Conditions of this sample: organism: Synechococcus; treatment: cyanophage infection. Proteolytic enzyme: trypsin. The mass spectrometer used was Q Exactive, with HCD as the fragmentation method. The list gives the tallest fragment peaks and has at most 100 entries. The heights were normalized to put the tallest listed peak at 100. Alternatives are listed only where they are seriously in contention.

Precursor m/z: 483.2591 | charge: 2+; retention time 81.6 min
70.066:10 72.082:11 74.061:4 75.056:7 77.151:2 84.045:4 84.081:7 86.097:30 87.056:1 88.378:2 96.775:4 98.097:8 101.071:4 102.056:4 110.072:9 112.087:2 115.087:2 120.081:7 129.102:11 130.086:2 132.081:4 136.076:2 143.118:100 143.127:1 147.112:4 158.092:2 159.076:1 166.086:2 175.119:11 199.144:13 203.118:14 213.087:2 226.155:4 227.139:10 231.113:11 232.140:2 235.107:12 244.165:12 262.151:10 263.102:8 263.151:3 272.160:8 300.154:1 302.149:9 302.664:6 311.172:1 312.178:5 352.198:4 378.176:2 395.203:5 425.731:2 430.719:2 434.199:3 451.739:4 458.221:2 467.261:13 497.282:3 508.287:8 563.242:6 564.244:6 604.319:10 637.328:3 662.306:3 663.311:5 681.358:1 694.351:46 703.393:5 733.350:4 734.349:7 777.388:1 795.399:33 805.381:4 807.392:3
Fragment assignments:
175.119  y1+
232.140  y2+
395.203  y3+
508.287  y4+
637.328  y5+
694.351  y6+
795.399  y7+
272.160  b2+
458.221  b4+
158.092  y1-NH3+
378.176  y3-NH3+
777.388  y7-H2O+
311.172  b3-H2O+
143.118  a1+
244.165  a2+
159.076  internal TG
300.154  internal GEL
74.061  imm T
84.045  imm E-H2O
86.097  imm L/I
102.056  imm E
112.087  imm R-NH3
136.076  imm Y
Candidates:
- (cam)-ITGELYGR [85%]
Modifications: carbamidomethylation on the N-terminus
Theoretical neutral mass: 964.4978 Da
Precursor mass error: +6.1 ppm
Explained intensity: 50%
Measured neutral mass: 964.504 Da
Residues whose order the peaks leave open: none